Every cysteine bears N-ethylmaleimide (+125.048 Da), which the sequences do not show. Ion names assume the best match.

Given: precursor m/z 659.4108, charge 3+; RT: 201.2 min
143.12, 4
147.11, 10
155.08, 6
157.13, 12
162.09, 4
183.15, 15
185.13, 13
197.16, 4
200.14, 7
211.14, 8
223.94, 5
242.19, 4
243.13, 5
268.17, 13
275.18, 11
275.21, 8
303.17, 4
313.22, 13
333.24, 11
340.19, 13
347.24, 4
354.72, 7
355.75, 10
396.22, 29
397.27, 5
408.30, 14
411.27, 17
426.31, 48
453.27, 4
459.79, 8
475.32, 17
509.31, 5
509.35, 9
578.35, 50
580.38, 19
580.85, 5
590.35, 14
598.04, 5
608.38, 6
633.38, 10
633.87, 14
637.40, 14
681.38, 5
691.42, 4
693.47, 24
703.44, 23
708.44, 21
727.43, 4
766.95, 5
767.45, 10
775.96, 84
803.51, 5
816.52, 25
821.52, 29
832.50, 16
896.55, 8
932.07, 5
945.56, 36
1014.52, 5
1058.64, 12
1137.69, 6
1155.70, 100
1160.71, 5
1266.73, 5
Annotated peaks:
  147.11 y1
  275.21 y2
  475.32 y4
  590.35 y5
  703.44 y6
  816.52 y7
  945.56 y8
  1058.64 y9
  1155.70 y10
  578.35 y10²⁺
  727.43 y13²⁺
  775.96 y14²⁺
  832.50 y15²⁺
  896.55 y16²⁺
  598.04 y16³⁺
  932.07 y17²⁺
  185.13 b2
  313.22 b3
  426.31 b4
  580.38 b6
  693.47 b7
  347.24 b7²⁺
  821.52 b8
  411.27 b8²⁺
  459.79 b9²⁺
  1160.71 b11
  580.85 b11²⁺
  637.40 b12²⁺
  1137.69 y10-H2O
  1266.73 y11-NH3
  633.38 y11-H2O²⁺
  633.87 y11-NH3²⁺
  766.95 y14-H2O²⁺
  767.45 y14-NH3²⁺
  408.30 b4-H2O
  803.51 b8-H2O
  157.13 a2
  155.08 int(PG)
  183.15 int(LP-CO)
  200.14 int(AK)
  211.14 int(LP)
  242.19 int(KL)
  243.13 int(LE)
  268.17 int(LPG)
  340.19 int(PLE)
  396.22 int(PGIQ)
  453.27 int(PLEI)
  681.38 int(PLEILD)
Suggested sequence: IAKLPGIQPLEILDSIKK
How sure: 99%
Modifications: none; Formula: C92H162N22O25; Intensity explained: 88%; Cleavages seen: 16 of 17; From protein: E1 ubiquitin-activating enzyme (Uba1, Q8T0L3); Organism: Drosophila melanogaster; Neutral mass: 1975.211 Da; Residues whose order the peaks leave open: S15-I16

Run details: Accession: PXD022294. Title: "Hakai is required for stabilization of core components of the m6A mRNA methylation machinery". Biological source: Drosophila melanogaster. Sample details: strain: S2R+; material: cells; genotype: control knockdown (lacZ dsRNA). The digestion used trypsin. Recorded with HCD fragmentation (instrument: Q Exactive Plus).